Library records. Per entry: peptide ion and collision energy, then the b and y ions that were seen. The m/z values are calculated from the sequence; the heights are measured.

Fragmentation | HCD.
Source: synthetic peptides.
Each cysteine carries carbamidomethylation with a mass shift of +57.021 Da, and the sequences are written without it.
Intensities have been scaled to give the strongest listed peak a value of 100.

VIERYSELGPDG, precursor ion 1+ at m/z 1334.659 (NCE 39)
191.066 5 y(2)
213.160 100 b(2)
288.119 67 y(3)
342.202 31 b(3)
345.140 46 y(4)
458.225 11 y(5)
498.303 80 b(4)
661.367 11 b(5)
748.399 11 b(6)
877.441 69 b(7)
990.525 9 b(8)
993.464 26 y(9)
1047.547 11 b(9)
1259.627 92 b(11)

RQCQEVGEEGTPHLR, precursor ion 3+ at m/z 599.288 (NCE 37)
175.119 16 y(1)
213.135 5 y(3)^2
223.102 3 b(3)^2
261.661 21 y(4)^2
285.167 11 b(2)
287.132 5 b(4)^2
288.203 10 y(2)
351.653 12 b(5)^2
401.187 1 b(6)^2
405.217 1 y(7)^2
425.262 13 y(3)
429.698 1 b(7)^2
445.198 16 b(3)
494.219 1 b(8)^2
498.249 1 y(9)^2
522.315 78 y(4)
573.256 32 b(4)
623.362 7 y(5)
680.384 54 y(6)
702.299 100 b(5)
756.349 3 y(13)^2
801.367 26 b(6)
809.426 35 y(7)
858.389 27 b(7)
938.469 11 y(8)
987.431 21 b(8)
995.490 51 y(9)
1094.559 6 y(10)
1116.474 4 b(9)
1173.495 5 b(10)
1274.543 1 b(11)

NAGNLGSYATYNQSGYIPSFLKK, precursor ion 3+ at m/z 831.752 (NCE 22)
186.087 44 b(2)
243.109 14 b(3)
357.152 22 b(4)
470.236 32 b(5)
614.289 3 b(7)
719.445 25 y(6)
772.909 7 y(13)^2
777.353 4 b(8)
823.433 28 y(14)^2
858.951 12 y(15)^2
940.483 14 y(16)^2
983.999 15 y(17)^2
1012.510 100 y(18)^2
1052.614 6 y(9)
1069.052 32 y(19)^2
1126.073 10 y(20)^2
1139.646 8 y(10)
1154.584 52 y(21)^2

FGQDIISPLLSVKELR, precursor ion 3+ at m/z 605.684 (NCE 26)
175.119 1 y(1)
205.097 11 b(2)
288.203 9 y(2)
333.156 12 b(3)
366.224 2 y(6)^2
417.246 2 y(3)
422.766 2 y(7)^2
448.183 19 b(4)
527.835 42 y(9)^2
545.341 5 y(4)
561.267 11 b(5)
571.351 71 y(10)^2
627.893 100 y(11)^2
644.409 2 y(5)
674.351 3 b(6)
684.435 31 y(12)^2
731.441 13 y(6)
741.948 71 y(13)^2
805.977 11 y(14)^2
834.488 30 y(15)^2
844.525 6 y(7)
957.609 3 y(8)
971.520 1 b(9)
1054.662 15 y(9)
1141.694 9 y(10)
1254.778 2 y(11)